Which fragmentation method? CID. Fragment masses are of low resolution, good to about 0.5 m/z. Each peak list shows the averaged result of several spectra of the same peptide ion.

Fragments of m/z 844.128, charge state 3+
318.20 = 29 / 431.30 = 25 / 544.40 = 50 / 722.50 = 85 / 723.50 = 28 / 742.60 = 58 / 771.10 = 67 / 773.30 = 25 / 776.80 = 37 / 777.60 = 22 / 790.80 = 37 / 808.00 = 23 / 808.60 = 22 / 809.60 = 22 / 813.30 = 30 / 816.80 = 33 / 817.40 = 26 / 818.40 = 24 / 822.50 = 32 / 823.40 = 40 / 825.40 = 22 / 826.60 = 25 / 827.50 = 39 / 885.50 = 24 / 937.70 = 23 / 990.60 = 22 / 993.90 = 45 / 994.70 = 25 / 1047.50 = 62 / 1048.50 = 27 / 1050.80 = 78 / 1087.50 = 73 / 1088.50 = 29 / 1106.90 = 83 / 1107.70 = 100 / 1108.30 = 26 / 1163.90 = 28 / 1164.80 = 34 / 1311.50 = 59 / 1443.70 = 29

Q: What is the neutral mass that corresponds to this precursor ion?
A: (m/z − 1.00728) × 3 = 2529.362 Da.

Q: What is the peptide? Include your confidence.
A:
1) SDPKPYQSLAPWIGYGLLLLNGK (99%)

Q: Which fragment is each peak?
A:
722.50 → y13++
1106.90 → b20++
1050.80 → b19++
1087.50 → b10
771.10 → b14++
1047.50 → y10
742.60 → b13++
544.40 → y5
993.90 → b18++
827.50 → y8
776.80 → y21+++
1164.80 → y21++
1088.50 → b10 13C
318.20 → y3
1443.70 → y13
1163.90 → b21++
1048.50 → y10 13C
431.30 → y4
885.50 → b8-H2O
937.70 → b17++
990.60 → y9

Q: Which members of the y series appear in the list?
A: y3, y4, y5, y8, y9, y10, y13 and y21.

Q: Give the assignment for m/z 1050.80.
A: For m/z 1050.80, the assignment is b19++: the first 19 residues (SDPKPYQSLAPWIGYGLLL), charge 2+.

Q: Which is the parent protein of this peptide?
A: Cytochrome P450 4A2 (Cyp4a2, P20816), residues 109 to 131.